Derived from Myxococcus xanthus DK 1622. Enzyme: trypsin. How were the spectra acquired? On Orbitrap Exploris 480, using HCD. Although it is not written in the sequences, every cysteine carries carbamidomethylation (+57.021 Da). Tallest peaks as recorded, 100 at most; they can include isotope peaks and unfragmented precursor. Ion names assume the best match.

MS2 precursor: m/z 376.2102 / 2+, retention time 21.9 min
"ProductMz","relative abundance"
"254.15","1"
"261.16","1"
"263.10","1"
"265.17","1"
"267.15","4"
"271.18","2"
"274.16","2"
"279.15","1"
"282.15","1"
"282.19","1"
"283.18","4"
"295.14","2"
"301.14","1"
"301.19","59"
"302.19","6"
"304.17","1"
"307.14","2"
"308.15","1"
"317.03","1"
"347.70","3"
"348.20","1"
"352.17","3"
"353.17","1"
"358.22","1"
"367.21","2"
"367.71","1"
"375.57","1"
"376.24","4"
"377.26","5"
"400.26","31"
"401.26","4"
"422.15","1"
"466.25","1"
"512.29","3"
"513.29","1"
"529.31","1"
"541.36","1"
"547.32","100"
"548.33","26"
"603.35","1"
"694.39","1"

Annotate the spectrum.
{"301.19": "y3", "400.26": "y4", "547.32": "y5", "274.16": "y5²⁺", "694.39": "y6", "347.70": "y6²⁺", "352.17": "b3", "283.18": "y3-H2O", "367.21": "precursor-H2O²⁺", "254.15": "int(VGP)", "267.15": "int(FF-CO)", "295.14": "int(FF)", "304.17": "int(FVG)", "302.19": "y3 M+1", "348.20": "y6²⁺ M+1", "353.17": "b3 M+1", "367.71": "precursor-H2O²⁺ M+1", "401.26": "y4 M+1", "548.33": "y5 M+1"}

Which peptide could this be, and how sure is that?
{"GFFVGPK": 0.99}

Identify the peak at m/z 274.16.
m/z 274.16 = y5²⁺; the last 5 residues (FVGPK), charge 2+.

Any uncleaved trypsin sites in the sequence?
No, none.